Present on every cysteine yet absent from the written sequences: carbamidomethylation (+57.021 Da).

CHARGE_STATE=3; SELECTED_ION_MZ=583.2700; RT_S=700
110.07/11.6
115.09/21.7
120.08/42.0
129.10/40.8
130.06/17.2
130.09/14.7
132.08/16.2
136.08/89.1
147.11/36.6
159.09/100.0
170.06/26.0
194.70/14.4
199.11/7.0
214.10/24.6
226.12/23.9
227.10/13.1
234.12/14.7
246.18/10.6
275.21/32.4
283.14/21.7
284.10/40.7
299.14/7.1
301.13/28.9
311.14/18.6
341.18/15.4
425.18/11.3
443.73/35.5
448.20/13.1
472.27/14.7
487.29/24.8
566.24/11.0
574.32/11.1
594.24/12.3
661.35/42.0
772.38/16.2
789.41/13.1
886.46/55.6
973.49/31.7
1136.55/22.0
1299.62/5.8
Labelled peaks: 147.11: y1 +K, 275.21: y2 +K, 487.29: y4 +PD, 574.32: y5 +S, 661.35: y6 +S, 789.41: y7 +Q, 886.46: y8 +P, 443.73: y8(2+), 973.49: y9 +S, 1136.55: y10 +Y, 1299.62: y11 +Y, 301.13: b2 +WN, 448.20: b3 +F, 129.10: y1-18, 130.09: y1-17, 772.38: y7-17, 284.10: b2-17, 594.24: b4-17, 226.12: internal-PQ, 283.14: internal-FY-28, 311.14: internal-FY, 341.18: internal-PDK, 425.18: internal-NFY, 120.08: imm. F, 136.08: imm. Y, 159.09: imm. W
Sequences that fit: {"WNFYYSPQSSPDKK via the M+1 peak": 0.90}
Modifications: none; Formula: C82H111N19O24; Backbone bonds with an ion: 11 of 13; Observed mass: 1746.788 Da (M+1 peak)

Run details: The sample was prepared from Homo sapiens. The proteins underwent trypsin digestion. Fragmentation = HCD.